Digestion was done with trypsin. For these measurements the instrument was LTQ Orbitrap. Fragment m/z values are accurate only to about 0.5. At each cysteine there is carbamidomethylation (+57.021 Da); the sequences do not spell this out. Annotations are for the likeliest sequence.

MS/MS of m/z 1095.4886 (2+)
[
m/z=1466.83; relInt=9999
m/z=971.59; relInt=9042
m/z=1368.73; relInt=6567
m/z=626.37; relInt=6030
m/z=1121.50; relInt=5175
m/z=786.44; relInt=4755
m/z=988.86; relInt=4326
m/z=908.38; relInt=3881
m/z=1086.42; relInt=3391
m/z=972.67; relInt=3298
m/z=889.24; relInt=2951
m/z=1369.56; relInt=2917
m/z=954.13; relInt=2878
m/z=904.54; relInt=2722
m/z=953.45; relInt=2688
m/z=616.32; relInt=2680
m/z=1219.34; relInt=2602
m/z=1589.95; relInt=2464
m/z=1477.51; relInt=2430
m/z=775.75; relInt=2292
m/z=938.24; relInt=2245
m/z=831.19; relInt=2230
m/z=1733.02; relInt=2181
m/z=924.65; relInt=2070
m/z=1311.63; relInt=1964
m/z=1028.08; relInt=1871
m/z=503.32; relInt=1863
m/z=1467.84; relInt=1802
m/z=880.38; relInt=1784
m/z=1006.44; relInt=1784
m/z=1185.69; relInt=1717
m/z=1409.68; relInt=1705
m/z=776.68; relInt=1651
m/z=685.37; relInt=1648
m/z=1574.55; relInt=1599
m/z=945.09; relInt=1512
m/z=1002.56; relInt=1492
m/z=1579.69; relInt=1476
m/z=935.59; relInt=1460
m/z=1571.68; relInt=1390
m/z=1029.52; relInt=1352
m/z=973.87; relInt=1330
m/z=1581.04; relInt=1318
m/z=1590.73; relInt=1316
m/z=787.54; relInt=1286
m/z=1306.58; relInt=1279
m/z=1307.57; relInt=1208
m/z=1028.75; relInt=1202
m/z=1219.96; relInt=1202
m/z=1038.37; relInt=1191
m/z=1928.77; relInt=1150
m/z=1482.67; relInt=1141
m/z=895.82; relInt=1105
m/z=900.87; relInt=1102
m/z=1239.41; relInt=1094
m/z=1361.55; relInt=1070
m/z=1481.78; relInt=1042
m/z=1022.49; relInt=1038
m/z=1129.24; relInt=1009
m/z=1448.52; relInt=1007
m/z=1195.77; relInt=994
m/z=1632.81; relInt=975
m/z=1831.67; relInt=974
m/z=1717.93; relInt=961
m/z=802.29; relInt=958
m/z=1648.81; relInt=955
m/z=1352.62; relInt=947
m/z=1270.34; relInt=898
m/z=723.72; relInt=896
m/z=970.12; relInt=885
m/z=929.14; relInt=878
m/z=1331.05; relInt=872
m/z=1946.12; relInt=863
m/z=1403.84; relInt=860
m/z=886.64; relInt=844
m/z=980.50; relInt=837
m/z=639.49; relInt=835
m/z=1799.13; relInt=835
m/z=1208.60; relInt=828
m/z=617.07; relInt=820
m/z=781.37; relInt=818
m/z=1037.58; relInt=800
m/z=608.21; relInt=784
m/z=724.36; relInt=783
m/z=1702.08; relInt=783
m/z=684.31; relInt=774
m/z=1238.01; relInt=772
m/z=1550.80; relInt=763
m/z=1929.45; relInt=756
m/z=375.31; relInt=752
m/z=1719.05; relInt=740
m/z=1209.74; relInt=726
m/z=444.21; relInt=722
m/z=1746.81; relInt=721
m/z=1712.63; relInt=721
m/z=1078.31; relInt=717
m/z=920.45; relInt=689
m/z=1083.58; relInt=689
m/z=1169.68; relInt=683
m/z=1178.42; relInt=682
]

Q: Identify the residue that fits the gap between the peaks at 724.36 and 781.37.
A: The observed gap, 57.01, agrees with the residue mass of glycine (G), 57.02.

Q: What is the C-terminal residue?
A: Lysine (K)

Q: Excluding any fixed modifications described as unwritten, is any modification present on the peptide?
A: Yes, as follows: phosphorylation on S5 and phosphorylation on S9.

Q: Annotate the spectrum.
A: 375.31 = y3 +LDK | 503.32 = y4 +Q | 616.32 = y5 +L | 786.44 = y7 +GL | 971.59 = y9 +GQ | 1185.69 = y11 +VD | 1352.62 = y12 +S[+79.9663] | 1409.68 = y13 +G | 1466.83 = y14 +G | 1579.69 = y15 +I | 1746.81 = y16 +S[+79.9663] | 1002.56 = y18 2+ +EQ | 444.21 = b4 | 724.36 = b6 +S[+79.9663]I | 781.37 = b7 +G | 1219.34 = b11 | 1574.55 = b15 | 1928.77 = b18 +LQL | 1311.63 = y13-H3PO4 | 1368.73 = y14-H3PO4 | 1481.78 = y15-H3PO4 | 1648.81 = y16-H3PO4 | 626.37 = b6-H3PO4 | 1006.44 = b10-H3PO4 | 1121.50 = b11-H3PO4 | 1178.42 = b12-H3PO4 | 1306.58 = b13-H3PO4 | 953.45 = y9-H2O or y18-H3PO4 2+ | 787.54 = y7 13C | 972.67 = y9 13C | 1307.57 = b13-H3PO4 13C | 1369.56 = y14-H3PO4 13C | 1467.84 = y14 13C | 1482.67 = y15-H3PO4 13C

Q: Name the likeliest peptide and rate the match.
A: SVEQS[+79.9663]IGGS[+79.9663]VDGQGLLQLDK [0.95]